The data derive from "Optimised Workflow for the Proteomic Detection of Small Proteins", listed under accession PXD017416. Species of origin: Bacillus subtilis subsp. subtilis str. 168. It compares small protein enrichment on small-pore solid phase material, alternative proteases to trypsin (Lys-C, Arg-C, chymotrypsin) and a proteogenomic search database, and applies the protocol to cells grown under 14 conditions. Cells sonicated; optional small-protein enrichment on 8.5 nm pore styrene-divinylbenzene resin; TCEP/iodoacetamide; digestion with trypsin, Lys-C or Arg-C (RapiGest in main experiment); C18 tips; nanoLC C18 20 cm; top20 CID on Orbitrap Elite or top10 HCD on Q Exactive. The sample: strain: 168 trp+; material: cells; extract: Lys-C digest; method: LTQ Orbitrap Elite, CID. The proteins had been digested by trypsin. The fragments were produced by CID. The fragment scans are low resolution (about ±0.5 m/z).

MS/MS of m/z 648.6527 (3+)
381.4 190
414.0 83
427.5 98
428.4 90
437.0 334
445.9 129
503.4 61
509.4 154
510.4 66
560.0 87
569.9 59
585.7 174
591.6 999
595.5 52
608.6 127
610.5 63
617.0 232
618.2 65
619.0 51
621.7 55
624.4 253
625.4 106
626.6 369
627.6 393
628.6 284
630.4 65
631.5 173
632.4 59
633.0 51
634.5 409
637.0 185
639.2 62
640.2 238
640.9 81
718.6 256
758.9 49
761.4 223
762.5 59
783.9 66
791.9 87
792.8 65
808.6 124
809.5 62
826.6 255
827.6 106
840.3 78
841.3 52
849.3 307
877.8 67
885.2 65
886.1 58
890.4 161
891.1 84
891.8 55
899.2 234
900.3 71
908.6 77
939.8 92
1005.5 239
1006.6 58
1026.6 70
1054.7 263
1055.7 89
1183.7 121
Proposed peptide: [Carbamyl]-EVRLSPTIDEHDFNTK (85%); or something unlisted (15%)
Modifications: carbamylation on the N-terminus; Calculated monoisotopic mass: 1942.9385 Da; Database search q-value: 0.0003; Protein's organism: Bacillus subtilis; Precursor neutral mass: 1942.936 Da
Ions assigned:
381.4 190 y6++
414.0 83 b7++
427.5 98 unknown
428.4 90 unknown
437.0 334 unknown
445.9 129 y7++
503.4 61 y8++
509.4 154 y4+
510.4 66 y4+ iso1
560.0 87 y9++
569.9 59 unknown
585.7 174 unknown
591.6 999 y15+++
595.5 52 unknown
608.6 127 unknown
610.5 63 unknown
617.0 232 unknown
618.2 65 unknown
619.0 51 unknown
621.7 55 unknown
624.4 253 y5+
625.4 106 y5+ iso1
626.6 369 unknown
627.6 393 unknown
628.6 284 unknown
630.4 65 unknown
631.5 173 unknown
632.4 59 unknown
633.0 51 unknown
634.5 409 unknown
637.0 185 unknown
639.2 62 unknown
640.2 238 unknown
640.9 81 unknown
718.6 256 b12++
758.9 49 y13++
761.4 223 y6+
762.5 59 y6+ iso1
783.9 66 unknown
791.9 87 b13++
792.8 65 unknown
808.6 124 unknown
809.5 62 unknown
826.6 255 b7+
827.6 106 b7+ iso1
840.3 78 unknown
841.3 52 unknown
849.3 307 b14++
877.8 67 unknown
885.2 65 unknown
886.1 58 unknown
890.4 161 y7+
891.1 84 unknown
891.8 55 unknown
899.2 234 unknown
900.3 71 unknown
908.6 77 unknown
939.8 92 unknown
1005.5 239 y8+
1006.6 58 y8+ iso1
1026.6 70 unknown
1054.7 263 b9+
1055.7 89 b9+ iso1
1183.7 121 b10+